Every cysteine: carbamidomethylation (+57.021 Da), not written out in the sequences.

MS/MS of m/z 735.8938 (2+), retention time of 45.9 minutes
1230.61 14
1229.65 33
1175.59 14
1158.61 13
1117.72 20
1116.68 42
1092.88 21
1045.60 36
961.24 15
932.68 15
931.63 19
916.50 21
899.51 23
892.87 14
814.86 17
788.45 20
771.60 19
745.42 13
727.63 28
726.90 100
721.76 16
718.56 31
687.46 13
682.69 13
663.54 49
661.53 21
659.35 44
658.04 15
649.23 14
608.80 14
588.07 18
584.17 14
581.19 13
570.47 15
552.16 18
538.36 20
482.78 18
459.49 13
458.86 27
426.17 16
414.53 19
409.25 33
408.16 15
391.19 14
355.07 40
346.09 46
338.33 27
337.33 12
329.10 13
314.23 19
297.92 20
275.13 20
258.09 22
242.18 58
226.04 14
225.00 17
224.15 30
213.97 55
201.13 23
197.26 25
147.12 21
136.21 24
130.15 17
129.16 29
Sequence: QLIAEQEAEIAQK
P(correct): 99%
PTMs: none
Chemical formula: C63H107N17O23
Precursor mass error: +0.3 ppm
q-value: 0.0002
Protein: Uncharacterized protein (BK022_07870, A0A1S1P7I6)
Protein's organism: Methylorubrum extorquens
Measured neutral mass: 1469.773 Da
Order taken from the database: Q1-L2, A8-E9
Marked peaks:
1230.61 14 [y11 M+1]
1229.65 33 [y11]
1175.59 14 [?]
1158.61 13 [?]
1117.72 20 [y10 M+1]
1116.68 42 [y10]
1092.88 21 [?]
1045.60 36 [y9]
961.24 15 [?]
932.68 15 [?]
931.63 19 [?]
916.50 21 [y8]
899.51 23 [y8-NH3]
892.87 14 [?]
814.86 17 [?]
788.45 20 [y7]
771.60 19 [?]
745.42 13 [?]
727.63 28 [?]
726.90 100 [precursor-H2O++]
721.76 16 [?]
718.56 31 [?]
687.46 13 [?]
682.69 13 [?]
663.54 49 [?]
661.53 21 [?]
659.35 44 [y6]
658.04 15 [?]
649.23 14 [?]
608.80 14 [?]
588.07 18 [?]
584.17 14 [?]
581.19 13 [?]
570.47 15 [?]
552.16 18 [?]
538.36 20 [b5-NH3]
482.78 18 [?]
459.49 13 [y4]
458.86 27 [y8++]
426.17 16 [b4]
414.53 19 [?]
409.25 33 [b4-NH3]
408.16 15 [b4-H2O]
391.19 14 [?]
355.07 40 [b3]
346.09 46 [y3]
338.33 27 [b3-NH3]
337.33 12 [b3-H2O]
329.10 13 [y3-NH3]
314.23 19 [?]
297.92 20 [?]
275.13 20 [y2]
258.09 22 [y2-NH3]
242.18 58 [b2]
226.04 14 [?]
225.00 17 [?]
224.15 30 [b2-H2O]
213.97 55 [a2]
201.13 23 [?]
197.26 25 [?]
147.12 21 [y1]
136.21 24 [?]
130.15 17 [?]
129.16 29 [y1-H2O]

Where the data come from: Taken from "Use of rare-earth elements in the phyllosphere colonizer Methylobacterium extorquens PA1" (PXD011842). Sample: Methylorubrum extorquens PA1. Conditions of this sample: strain: PA1; material: bacterial cells. Peptides were produced with trypsin as the protease. Measured on Orbitrap Fusion (HCD). Expect fragment mass errors of up to 0.5 m/z.